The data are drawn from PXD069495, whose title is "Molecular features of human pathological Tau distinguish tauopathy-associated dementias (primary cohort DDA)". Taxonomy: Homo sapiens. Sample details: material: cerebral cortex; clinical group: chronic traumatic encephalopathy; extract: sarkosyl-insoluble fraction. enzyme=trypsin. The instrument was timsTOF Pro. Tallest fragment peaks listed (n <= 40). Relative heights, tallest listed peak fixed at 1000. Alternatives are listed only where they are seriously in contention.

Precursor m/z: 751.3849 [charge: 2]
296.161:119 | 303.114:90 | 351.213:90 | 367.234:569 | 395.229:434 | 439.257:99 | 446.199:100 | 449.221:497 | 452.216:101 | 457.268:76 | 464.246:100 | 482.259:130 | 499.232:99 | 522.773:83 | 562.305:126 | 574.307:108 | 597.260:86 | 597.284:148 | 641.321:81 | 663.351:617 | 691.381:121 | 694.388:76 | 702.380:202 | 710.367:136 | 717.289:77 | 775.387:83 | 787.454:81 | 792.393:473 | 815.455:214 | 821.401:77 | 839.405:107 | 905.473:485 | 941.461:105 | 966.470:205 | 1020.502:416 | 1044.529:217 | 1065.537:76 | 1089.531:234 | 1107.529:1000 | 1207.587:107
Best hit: [Gln->pyro-Glu]-QALVSDLETIC[Propionamide]GAK - 99%
Modified residues: cyclisation to pyroglutamate on the N-terminus and propionamide on C11 | Monoisotopic mass: 1500.7494 Da | Intensity explained: 71% | Bonds covered: 8 of 13 | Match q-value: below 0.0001 | Species: Homo sapiens | Measured neutral mass: 1500.755 Da | Order taken from the database: Q1-L3, C11-K14
Annotated peaks:
296.161  b3
303.114  int(C[Propionamide]GA)
367.234  a4
395.229  b4
449.221  y4
457.268  int(LETI)
464.246  b5-18
482.259  b5
562.305  y5
597.284  b6
663.351  y6
710.367  b7
792.393  y7
821.401  b8-18
839.405  b8
905.473  y8
1020.502  y9
1089.531  y10-18
1107.529  y10